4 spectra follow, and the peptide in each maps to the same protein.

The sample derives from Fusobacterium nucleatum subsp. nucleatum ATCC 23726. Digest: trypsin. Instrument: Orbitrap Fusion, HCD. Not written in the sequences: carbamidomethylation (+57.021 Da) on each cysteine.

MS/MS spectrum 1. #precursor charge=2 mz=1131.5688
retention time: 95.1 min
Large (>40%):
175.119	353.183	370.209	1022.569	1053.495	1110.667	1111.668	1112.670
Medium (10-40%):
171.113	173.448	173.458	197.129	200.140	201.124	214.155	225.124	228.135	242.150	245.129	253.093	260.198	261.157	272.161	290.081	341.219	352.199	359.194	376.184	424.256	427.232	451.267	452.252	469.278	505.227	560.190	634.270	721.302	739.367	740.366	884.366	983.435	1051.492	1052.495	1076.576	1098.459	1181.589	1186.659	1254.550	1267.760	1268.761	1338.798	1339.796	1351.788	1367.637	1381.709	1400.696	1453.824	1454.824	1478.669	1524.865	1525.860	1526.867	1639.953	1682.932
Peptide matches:
  QLQVLGQQIGVDVYSEEDNK | high
What each peak is: {"y2": 261.157, "y3": 376.184, "y4": 505.227, "y5": 634.270, "y6": 721.302, "y7": 884.366, "y8": 983.435, "y9": 1098.459, "y11": 1254.550, "y12": 1367.637, "b2": 242.150, "b3": 370.209, "b4": 469.278, "y13-NH3": 1478.669, "b2-NH3": 225.124, "b3-H2O": 352.199, "b3-NH3": 353.183, "b4-H2O": 451.267, "b4-NH3": 452.252, "a2": 214.155, "internal-LQV": 341.219, "internal-LGQQ": 427.232}

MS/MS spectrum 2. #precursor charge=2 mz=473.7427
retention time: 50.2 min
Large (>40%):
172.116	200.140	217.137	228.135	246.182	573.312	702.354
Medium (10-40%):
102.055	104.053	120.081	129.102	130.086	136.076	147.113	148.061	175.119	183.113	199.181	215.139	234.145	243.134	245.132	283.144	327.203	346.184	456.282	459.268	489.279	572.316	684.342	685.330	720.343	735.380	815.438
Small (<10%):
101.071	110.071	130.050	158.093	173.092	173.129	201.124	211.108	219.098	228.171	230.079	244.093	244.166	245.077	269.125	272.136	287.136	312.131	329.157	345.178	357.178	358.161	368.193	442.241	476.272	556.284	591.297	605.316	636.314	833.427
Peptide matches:
  MLENLGNR | high
What each peak is: {"y1": 175.119, "y3": 346.184, "y4": 459.268, "y5": 573.312, "y6": 702.354, "y7": 815.438, "b2": 245.132, "y1-NH3": 158.093, "y2-NH3": 272.136, "y3-NH3": 329.157, "y4-NH3": 442.241, "y5-NH3": 556.284, "y6-H2O": 684.342, "y6-NH3": 685.330, "a2": 217.137, "internal-LEN": 357.178, "immonium E": 102.055, "immonium M": 104.053}
Probable second peptide in the scan: IIEDLESK, 2+, precursor 473.76. Ions: y1 147.113, y2 234.145, y4 476.272, y5 591.297, y6 720.343, y7 833.427

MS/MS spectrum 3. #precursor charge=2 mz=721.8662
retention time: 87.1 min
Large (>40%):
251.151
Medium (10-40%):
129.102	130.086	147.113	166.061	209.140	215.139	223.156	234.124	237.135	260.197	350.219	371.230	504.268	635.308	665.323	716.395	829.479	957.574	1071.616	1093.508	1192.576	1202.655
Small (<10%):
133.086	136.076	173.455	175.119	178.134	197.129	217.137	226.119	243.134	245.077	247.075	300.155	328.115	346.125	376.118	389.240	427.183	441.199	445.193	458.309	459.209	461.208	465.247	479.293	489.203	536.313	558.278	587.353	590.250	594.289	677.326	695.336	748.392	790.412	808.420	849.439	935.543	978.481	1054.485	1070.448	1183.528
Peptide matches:
  LHVDETLMDELK | high
What each peak is: {"y1": 147.113, "y2": 260.197, "y3": 389.240, "y4": 504.268, "y5": 635.308, "y6": 748.392, "y7": 849.439, "y8": 978.481, "y9": 1093.508, "y10": 1192.576, "y11++": 665.323, "b2": 251.151, "b3": 350.219, "b4": 465.247, "b5": 594.289, "b6": 695.336, "b7": 808.420, "b9": 1054.485, "b10": 1183.528, "y1-H2O": 129.102, "y1-NH3": 130.086, "y3-H2O": 371.230, "b6-H2O": 677.326, "b7-H2O": 790.412, "a2": 223.156, "internal-TL-H2O": 197.129, "internal-HV-CO": 209.140, "internal-TL": 215.139, "internal-HV": 237.135, "internal-EL": 243.134, "internal-DE": 245.077, "internal-MD": 247.075, "internal-DET-H2O": 328.115, "internal-DET": 346.125, "internal-MDE": 376.118, "internal-VDET": 445.193, "internal-DETL": 459.209, "internal-TLMD": 461.208, "internal-LMDE": 489.203}

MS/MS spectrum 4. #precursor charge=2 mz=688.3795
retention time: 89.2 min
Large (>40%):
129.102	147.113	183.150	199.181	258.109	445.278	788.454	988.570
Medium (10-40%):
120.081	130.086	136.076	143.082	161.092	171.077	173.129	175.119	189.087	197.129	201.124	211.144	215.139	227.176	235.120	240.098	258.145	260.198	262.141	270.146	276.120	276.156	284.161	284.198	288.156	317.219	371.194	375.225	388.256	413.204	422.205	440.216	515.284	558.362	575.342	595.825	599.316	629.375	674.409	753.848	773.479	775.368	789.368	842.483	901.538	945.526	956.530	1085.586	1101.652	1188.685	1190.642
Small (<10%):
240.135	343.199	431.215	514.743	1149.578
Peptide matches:
  ILGM(ox)GDVVSLVEK | high
What each peak is: {"y1": 147.113, "y2": 276.156, "y3": 375.225, "y5": 575.342, "y6": 674.409, "y7": 773.479, "y9": 945.526, "y11": 1149.578, "b2": 227.176, "b3": 284.198, "y1-H2O": 129.102, "y1-NH3": 130.086, "y2-H2O": 258.145, "y11-CH4SO": 1085.586, "a2": 199.181}
Probable second peptide in the scan: LPIFSGSGLPHNNVAAQIAR, 3+, precursor 688.05. Ions: y1 175.119, b2 211.144, y6 629.375, y8 842.483, y9 956.530, y11 1190.642

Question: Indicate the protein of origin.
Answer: Signal recognition particle protein (ffh, D5RDD1).

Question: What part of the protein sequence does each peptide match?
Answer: MLENLGNR (1-8), QLQVLGQQIGVDVYSEEDNK (146-165), LHVDETLMDELK (194-205), ILGMGDVVSLVEK (293-305).

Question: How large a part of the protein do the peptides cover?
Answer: Of the 444 residues in the protein, the peptides cover 53, or 12%.